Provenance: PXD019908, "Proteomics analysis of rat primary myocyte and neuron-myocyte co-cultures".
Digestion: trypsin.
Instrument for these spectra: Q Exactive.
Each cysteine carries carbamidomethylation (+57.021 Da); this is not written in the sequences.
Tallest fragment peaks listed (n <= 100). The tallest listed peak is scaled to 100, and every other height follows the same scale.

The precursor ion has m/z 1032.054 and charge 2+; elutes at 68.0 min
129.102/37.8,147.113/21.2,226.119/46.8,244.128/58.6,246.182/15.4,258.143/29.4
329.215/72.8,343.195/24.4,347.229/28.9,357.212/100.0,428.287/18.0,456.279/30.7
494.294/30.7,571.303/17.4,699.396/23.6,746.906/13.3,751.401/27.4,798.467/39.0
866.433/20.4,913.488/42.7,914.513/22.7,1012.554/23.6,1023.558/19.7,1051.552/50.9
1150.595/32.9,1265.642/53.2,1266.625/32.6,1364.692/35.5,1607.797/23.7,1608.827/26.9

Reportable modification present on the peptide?
No, nothing to report.

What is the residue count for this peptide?
19 residues long.

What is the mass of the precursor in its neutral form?
2062.093 Da, which is the difference m/z − 1.00728 multiplied by 2.

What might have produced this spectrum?
#1 VSGLVDKVDVGKDQEFTVK (0.99)

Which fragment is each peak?
147.113 (y1+) | 246.182 (y2+) | 347.229 (y3+) | 494.294 (y4+) | 751.401 (y6+) | 866.433 (y7+) | 1051.552 (y9+) | 1150.595 (y10+) | 1265.642 (y11+) | 1364.692 (y12+) | 746.906 (y13++) | 1607.797 (y14+) | 244.128 (b3+) | 357.212 (b4+) | 456.279 (b5+) | 571.303 (b6+) | 699.396 (b7+) | 798.467 (b8+) | 913.488 (b9+) | 1012.554 (b10+) | 129.102 (y1-H2O+) | 329.215 (y3-H2O+) | 226.119 (b3-H2O+) | 428.287 (a5+) | 1023.558 (p-NH3++) | 258.143 (internal SGL) | 343.195 (internal VDK)

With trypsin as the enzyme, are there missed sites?
The count is 2, after K7 and K12.

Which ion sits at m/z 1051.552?
Ion: y9+. m/z: 1051.552. Corresponds to the last 9 residues (GKDQEFTVK), charge 1+.

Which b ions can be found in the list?
b3, b4, b5, b6, b7, b8, b9 and b10.